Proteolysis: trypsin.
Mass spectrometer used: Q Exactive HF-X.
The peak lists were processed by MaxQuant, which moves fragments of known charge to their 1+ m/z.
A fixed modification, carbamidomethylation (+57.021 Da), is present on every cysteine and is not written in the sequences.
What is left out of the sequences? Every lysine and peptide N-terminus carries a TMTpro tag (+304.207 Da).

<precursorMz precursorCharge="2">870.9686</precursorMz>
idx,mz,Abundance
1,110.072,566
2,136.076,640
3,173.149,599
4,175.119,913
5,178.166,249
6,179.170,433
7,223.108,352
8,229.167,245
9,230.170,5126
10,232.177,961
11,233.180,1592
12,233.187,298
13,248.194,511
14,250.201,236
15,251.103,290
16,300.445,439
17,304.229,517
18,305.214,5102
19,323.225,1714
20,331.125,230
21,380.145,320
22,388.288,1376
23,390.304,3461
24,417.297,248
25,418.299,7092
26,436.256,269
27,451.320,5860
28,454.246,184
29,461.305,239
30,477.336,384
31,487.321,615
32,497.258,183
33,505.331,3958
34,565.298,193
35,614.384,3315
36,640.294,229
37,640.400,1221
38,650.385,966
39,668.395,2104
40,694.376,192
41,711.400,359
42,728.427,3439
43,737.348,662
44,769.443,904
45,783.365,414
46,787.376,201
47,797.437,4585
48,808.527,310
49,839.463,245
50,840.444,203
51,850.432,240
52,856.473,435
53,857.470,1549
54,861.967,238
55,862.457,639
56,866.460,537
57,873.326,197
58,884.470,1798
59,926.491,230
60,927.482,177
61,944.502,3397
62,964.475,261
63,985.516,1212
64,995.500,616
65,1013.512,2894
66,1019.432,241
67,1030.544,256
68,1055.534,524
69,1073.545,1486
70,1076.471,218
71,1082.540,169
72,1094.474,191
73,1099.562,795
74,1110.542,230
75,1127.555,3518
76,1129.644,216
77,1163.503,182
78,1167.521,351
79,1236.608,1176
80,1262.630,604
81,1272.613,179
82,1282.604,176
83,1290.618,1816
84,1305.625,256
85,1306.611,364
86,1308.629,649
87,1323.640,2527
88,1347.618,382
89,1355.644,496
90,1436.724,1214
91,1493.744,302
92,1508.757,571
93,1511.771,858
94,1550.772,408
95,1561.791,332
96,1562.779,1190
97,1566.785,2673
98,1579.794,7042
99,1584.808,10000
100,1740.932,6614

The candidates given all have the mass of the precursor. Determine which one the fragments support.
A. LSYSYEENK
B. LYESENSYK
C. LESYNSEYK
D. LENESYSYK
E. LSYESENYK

Option: E; peptide: LSYESENYK. Matches among the b and y ions: 8 for A, 9 for B, 8 for C, 6 for D and 16 for E.

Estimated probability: 0.99
Fragment ions:
- 418.299: b1
- 1740.932: p
- 451.320: y1
- 305.214: tag ion
- 797.437: b4
- 505.331: b2
- 1127.555: b7
- 390.304: a1
- 728.427: y3
- 944.502: y5
- 614.384: y2
- 1013.512: b6
- 1323.640: y8
- 668.395: b3
- 1290.618: b8
- 884.470: b5
- 857.470: y4
- 1073.545: y6
- 640.400: a3
- 985.516: a6
- 1236.608: y7
- 650.385: b3-H2O
- 769.443: a4
- 1099.562: a7
- 136.076: imm. Y
- 862.457: p-NH3²⁺
- 995.500: b6-H2O
- 487.321: b2-H2O
- 1262.630: a8
- 866.460: b5-H2O
- 1055.534: y6-H2O
- 856.473: a5
- 477.336: a2
- 1306.611: y8-NH3
- 711.400: y3-NH3
- 223.108: int(SY-CO)
- 380.145: int(SYE)
- 251.103: int(SY)
- 1305.625: y8-H2O
- 839.463: y4-H2O
- 861.967: p-H2O²⁺
- 331.125: int(SEN)
- 926.491: y5-H2O
- 840.444: y4-NH3
- 1272.613: b8-H2O
- 927.482: y5-NH3